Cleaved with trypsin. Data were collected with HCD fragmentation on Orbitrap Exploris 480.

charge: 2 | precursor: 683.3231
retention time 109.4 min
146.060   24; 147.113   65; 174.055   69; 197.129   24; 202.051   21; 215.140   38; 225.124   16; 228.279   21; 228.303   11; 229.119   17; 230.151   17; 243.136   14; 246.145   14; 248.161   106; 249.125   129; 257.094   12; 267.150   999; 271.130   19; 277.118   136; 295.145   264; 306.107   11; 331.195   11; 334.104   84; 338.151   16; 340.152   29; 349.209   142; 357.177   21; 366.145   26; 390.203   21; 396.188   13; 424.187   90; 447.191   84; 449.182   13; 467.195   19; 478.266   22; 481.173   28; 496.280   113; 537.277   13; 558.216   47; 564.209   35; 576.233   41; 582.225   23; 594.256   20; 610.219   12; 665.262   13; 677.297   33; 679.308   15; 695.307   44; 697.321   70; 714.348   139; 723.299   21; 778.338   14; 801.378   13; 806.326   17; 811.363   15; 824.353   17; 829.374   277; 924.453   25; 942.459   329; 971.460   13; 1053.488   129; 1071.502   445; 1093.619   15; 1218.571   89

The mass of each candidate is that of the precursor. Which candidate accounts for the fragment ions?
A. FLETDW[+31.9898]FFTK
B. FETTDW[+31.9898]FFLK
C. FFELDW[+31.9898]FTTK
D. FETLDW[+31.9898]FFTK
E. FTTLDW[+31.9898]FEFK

C = FFELDW[+31.9898]FTTK.

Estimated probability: 90%
Marked peaks:
- y1, 147.113
- y2, 248.161
- y3, 349.209
- y4, 496.280
- y5, 714.348
- y6, 829.374
- y7, 942.459
- y8, 1071.502
- y9, 1218.571
- b2, 295.145
- b3, 424.187
- b4, 537.277
- y2-H2O, 230.151
- y3-H2O, 331.195
- y4-H2O, 478.266
- y5-NH3, 697.321
- y6-H2O, 811.363
- y7-H2O, 924.453
- y8-H2O, 1053.488
- a2, 267.150
- a3, 396.188
- internal EL-CO, 215.140
- internal EL-H2O, 225.124
- internal LD, 229.119
- internal EL, 243.136
- internal FT, 249.125
- internal FE, 277.118
- internal DW[+31.9898]-CO, 306.107
- internal DW[+31.9898], 334.104
- internal W[+31.9898]F-CO, 338.151
- internal W[+31.9898]F, 366.145
- internal FEL, 390.203
- internal LDW[+31.9898], 447.191
- internal W[+31.9898]FT-H2O, 449.182
- internal W[+31.9898]FT, 467.195
- internal DW[+31.9898]F, 481.173
- internal ELDW[+31.9898], 576.233
- internal DW[+31.9898]FT, 582.225
- internal LDW[+31.9898]F, 594.256